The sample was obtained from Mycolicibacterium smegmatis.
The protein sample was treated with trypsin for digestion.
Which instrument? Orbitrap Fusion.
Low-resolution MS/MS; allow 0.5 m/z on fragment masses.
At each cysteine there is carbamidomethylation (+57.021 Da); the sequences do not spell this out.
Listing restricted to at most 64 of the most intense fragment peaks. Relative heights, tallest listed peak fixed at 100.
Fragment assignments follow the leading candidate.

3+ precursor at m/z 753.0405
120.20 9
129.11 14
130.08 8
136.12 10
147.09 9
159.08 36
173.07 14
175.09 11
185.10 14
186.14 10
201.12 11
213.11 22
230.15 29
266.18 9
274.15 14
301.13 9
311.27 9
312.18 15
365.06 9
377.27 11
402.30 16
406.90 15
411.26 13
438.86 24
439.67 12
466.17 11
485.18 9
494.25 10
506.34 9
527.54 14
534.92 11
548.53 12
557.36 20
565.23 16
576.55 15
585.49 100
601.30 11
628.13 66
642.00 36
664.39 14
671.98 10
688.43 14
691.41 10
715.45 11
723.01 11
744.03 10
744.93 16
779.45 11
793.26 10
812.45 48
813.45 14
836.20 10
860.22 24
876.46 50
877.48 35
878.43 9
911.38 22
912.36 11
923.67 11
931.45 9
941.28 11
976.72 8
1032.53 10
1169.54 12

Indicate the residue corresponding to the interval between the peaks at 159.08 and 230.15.
The separation is 71.07, consistent with alanine (A) at residue mass 71.04.

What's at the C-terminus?
The residue is lysine (K).

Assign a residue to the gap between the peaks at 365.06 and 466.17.
gap=101.11; residue=threonine (T); residue mass=101.05

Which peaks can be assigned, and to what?
585.49 b11++
628.13 y17+++
876.46 y8+
159.08 b2+
642.00 b12++
877.48 y8+ M+1
230.15 b3+
438.86 y8++
565.23 y5+
664.39 y6+
129.11 y1-H2O+
1169.54 b11+
466.17 y4+
201.12 y2-NH3+
377.27 b4+
941.28 y17++
779.45 y7+
691.41 b13++
147.09 y1+
120.20 Imm-F
365.06 y3+

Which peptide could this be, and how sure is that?
TGAFFAHQHDGIVPDVVTM[Oxidation]AK
Probability: 99%

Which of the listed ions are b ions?
b2, b3, b4, b11, b12 and b13.

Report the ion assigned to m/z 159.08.
The ion at m/z 159.08 is b2+, corresponding to the first 2 residues (TG), charge 1+.

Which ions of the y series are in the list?
y1, y3, y4, y5, y6, y7, y8 and y17.

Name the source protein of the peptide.
Acetylornithine aminotransferase (argD, A0QYS9), residues 223 to 243.